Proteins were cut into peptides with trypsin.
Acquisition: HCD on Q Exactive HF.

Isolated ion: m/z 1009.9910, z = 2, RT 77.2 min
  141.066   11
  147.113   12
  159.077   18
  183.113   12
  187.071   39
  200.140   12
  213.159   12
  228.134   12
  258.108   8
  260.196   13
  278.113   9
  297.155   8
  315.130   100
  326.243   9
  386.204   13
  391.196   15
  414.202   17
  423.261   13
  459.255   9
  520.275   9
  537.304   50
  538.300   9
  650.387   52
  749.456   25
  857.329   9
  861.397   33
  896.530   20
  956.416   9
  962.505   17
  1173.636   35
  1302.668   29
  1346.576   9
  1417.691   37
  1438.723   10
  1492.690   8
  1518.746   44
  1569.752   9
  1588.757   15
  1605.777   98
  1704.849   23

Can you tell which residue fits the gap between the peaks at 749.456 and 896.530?
Gap of 147.074 observed, consistent with residue mass 147.068 for phenylalanine (F).

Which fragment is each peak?
147.113	y1 +K
260.196	y2 +I
423.261	y3 +Y
537.304	y4 +N
650.387	y5 +I
749.456	y6 +V
896.530	y7 +F
1173.636	y9 +YN
1302.668	y10 +E
1417.691	y11 +D
1518.746	y12 +T
1605.777	y13 +S
1704.849	y14 +V
187.071	b2 +GE
315.130	b3 +Q
414.202	b4 +V
520.275	y4-NH3
1588.757	y13-NH3
159.077	a2
386.204	a4
200.140	QV-CO internal
213.159	VI internal
228.134	QV internal
258.108	EQ internal
278.113	YN internal
391.196	INY internal

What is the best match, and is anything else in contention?
GEQVSTDEYNFVINYIK (almost certain)

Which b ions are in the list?
b2, b3 and b4.

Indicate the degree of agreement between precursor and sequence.
The theoretical value, m/z 1009.9889, yields a relative error of +2.1 ppm.

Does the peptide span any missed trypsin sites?
There are none.